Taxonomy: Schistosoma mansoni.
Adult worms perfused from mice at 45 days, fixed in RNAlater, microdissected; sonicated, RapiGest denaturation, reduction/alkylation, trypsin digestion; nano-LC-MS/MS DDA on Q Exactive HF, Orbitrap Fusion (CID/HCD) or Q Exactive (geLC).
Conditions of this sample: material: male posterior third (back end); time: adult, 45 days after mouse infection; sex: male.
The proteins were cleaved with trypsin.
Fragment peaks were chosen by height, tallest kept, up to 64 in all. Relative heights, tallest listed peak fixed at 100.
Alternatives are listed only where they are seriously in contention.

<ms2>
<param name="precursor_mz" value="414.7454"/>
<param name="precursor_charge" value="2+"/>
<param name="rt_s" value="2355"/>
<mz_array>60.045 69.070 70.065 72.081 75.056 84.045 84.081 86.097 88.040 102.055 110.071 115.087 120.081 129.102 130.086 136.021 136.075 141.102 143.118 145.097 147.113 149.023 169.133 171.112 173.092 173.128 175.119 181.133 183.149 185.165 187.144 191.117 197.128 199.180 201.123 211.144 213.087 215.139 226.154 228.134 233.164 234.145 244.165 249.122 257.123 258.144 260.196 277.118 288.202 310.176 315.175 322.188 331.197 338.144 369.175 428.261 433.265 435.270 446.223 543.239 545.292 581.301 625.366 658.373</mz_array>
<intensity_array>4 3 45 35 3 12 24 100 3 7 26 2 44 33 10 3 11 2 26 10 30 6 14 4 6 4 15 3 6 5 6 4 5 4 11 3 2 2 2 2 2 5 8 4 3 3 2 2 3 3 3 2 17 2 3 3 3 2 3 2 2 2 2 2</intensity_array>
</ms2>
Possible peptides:
  GILVDPSK (secure, 99%)
Chemical formula: C37H65N9O12; Theoretical neutral mass: 827.4753 Da; Precursor mass error: +1.2 ppm; Neutral mass: 827.476 Da; Order not fixed by the main ion series: G1-I2
Peak annotations: y1 (147.113); y2 (234.145); y3 (331.197); y4 (446.223); y5 (545.292); y6 (658.373); b2 (171.112); y1-H2O (129.102); y1-NH3 (130.086); a2 (143.118); internal DP (213.087); imm(S) (60.045); imm(P) (70.065); imm(V) (72.081); imm(K-NH3) (84.081); imm(L/I) (86.097); imm(D) (88.040)